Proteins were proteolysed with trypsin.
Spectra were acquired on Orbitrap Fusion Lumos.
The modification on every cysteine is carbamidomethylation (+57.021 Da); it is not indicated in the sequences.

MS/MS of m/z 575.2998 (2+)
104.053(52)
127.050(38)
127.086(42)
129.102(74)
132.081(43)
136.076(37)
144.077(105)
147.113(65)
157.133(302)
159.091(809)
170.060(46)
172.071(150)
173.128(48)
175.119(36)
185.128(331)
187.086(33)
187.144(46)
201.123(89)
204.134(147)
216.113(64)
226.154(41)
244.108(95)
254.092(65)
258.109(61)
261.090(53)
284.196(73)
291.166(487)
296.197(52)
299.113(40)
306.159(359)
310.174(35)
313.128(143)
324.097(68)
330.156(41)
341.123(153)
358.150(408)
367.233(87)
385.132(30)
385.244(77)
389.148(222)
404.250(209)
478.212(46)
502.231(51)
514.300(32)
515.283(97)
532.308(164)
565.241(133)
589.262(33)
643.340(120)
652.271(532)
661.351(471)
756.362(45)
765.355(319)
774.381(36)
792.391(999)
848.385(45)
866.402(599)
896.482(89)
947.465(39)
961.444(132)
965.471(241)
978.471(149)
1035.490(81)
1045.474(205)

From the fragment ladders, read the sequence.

The precursor has m/z 575.2998 and charge 2+, which gives a neutral mass of 1148.585 Da.

Stepping through the y ions from the C-terminus, beginning from water plus a proton (19.018):
y1 175.119: +156.101 = R
y2 306.159: +131.040 = M
y4 478.212: +172.053 = possibly D + G (order not shown)
y5 565.241: +87.029 = S
y6 652.271: +87.030 = S
y7 765.355: +113.084 = L/I
y8 866.402: +101.047 = T
y9 965.471: +99.069 = V
From the end of the y ladder to the whole peptide (MH+): 184.12 = possibly A + L/I (order not shown)

Here is the b series, read from the N-terminus and starting from a proton (1.007):
b2 185.128: +184.121 = possibly A + L/I (order not shown)
b3 284.196: +99.068 = V
b4 385.244: +101.048 = T

So far the sequence reads <gap 184.121>VTLSS<gap 172.053>MR, with masses in place of the unread parts. L = Leu or Ile.

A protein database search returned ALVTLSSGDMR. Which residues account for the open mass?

The gap of 184.121 is AL, calculated 184.121.
The gap of 172.053 is GD, calculated 172.048.
Peptide mass: 1148.586 Da (calculated).

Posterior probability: 0.99
Fragment assignments:
y1: 175.119
y2: 306.159
y4: 478.212
y5: 565.241
y6: 652.271
y7: 765.355
y8: 866.402
y9: 965.471
b2: 185.128
b3: 284.196
b4: 385.244
y8-H2O: 848.385
y9-H2O: 947.465
b4-H2O: 367.233
a2: 157.133
imm M: 104.053